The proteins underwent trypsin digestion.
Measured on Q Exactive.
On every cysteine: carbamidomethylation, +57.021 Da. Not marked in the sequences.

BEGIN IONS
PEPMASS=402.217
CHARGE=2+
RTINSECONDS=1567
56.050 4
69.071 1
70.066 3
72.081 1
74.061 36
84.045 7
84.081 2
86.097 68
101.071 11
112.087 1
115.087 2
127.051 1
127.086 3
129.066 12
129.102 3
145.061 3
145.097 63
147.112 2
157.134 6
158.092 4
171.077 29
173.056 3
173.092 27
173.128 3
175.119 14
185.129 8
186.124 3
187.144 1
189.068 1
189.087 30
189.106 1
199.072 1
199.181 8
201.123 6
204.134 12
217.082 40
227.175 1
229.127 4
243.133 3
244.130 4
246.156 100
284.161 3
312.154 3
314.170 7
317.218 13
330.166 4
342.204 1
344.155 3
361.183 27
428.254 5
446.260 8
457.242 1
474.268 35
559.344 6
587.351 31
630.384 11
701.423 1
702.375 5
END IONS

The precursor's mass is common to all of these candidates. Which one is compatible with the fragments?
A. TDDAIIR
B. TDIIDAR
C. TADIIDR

The answer is B. Counting the matched b and y ions gives 4 for A, 8 for B and 3 for C.

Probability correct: 99%
Ion assignments: {"y1": 175.119, "y2": 246.156, "y3": 361.183, "y4": 474.268, "y5": 587.351, "y6": 702.375, "b2": 217.082, "b3": 330.166, "y1-NH3": 158.092, "y2-NH3": 229.127, "y3-NH3": 344.155, "y4-NH3": 457.242, "b2-H2O": 199.072, "b3-H2O": 312.154, "a1": 74.061, "a2": 189.087, "internal II-CO": 199.181, "internal II": 227.175, "internal DII": 342.204, "imm(L/I)": 86.097, "imm(R-NH3)": 112.087}
Likely co-fragmented peptide: TAAIELGK [z=2] - y1 147.112, b2 173.092, y2 204.134, b3 244.130, y3 317.218, y4 446.260, y5 559.344, y6 630.384, y7 701.423